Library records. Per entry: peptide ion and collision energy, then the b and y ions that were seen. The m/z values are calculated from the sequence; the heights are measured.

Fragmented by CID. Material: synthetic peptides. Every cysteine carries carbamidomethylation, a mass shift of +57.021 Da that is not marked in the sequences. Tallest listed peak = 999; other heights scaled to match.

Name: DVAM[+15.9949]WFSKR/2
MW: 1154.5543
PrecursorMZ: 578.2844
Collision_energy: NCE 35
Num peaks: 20
175.119 52 y1
215.103 153 b2
269.161 6 y4++
286.140 139 b3
303.214 43 y2
362.200 32 y5++
390.246 215 y3
433.175 89 b4
435.718 240 y6++
471.237 999 y7++
491.229 8 b8++
520.771 806 y8++
537.314 553 y4
619.254 50 b5
723.394 596 y5
766.323 54 b6
853.355 46 b7
870.429 177 y6
941.466 245 y7
981.450 14 b8

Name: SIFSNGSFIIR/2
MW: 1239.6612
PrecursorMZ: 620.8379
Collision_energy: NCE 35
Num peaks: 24
175.119 4 y1
201.123 35 b2
288.203 45 y2
318.197 1 y5++
348.192 41 b3
401.287 42 y3
403.730 5 y7++
435.224 43 b4
447.246 3 y8++
520.780 999 y9++
548.355 51 y4
549.267 53 b5
577.322 13 y10++
606.288 14 b6
635.388 44 y5
692.409 212 y6
693.320 62 b7
806.452 208 y7
840.389 10 b8
893.484 193 y8
953.473 19 b9
1040.552 204 y9
1066.557 20 b10
1153.636 1 y10

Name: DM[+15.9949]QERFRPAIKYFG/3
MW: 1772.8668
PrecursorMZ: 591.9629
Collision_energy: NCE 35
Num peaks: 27
223.108 183 y2
263.070 14 b2
314.179 7 y5++
386.171 57 y3
391.128 19 b3
398.224 156 y7++
412.174 19 b6++
476.274 78 y8++
514.266 74 y4
520.171 109 b4
538.751 100 b8++
574.269 900 b9++
627.350 15 y5
627.859 224 y10++
630.811 196 b10++
676.272 25 b5
692.380 129 y11++
694.859 999 b11++
698.387 35 y6
756.410 56 y12++
776.390 636 b12++
795.440 123 y7
823.340 12 b6
951.541 9 y8
979.441 39 b7
1147.531 3 b9
1260.615 2 b10

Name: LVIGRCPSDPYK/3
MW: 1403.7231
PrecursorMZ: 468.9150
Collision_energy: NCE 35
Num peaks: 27
147.113 2 y1
204.118 1 y3++
213.160 97 b2
270.187 1 b5++
305.148 1 y5++
310.176 1 y2
326.244 9 b3
350.202 4 b6++
353.674 3 y6++
383.265 1 b4
398.729 33 b7++
407.229 24 y3
442.245 4 b8++
499.758 22 b9++
522.256 2 y4
539.366 2 b5
540.251 51 y9++
596.793 999 y10++
609.288 2 y5
629.816 3 b11++
646.327 38 y11++
699.397 1 b6
706.341 2 y6
796.450 1 b7
866.371 1 y7
883.482 1 b8
1022.472 1 y8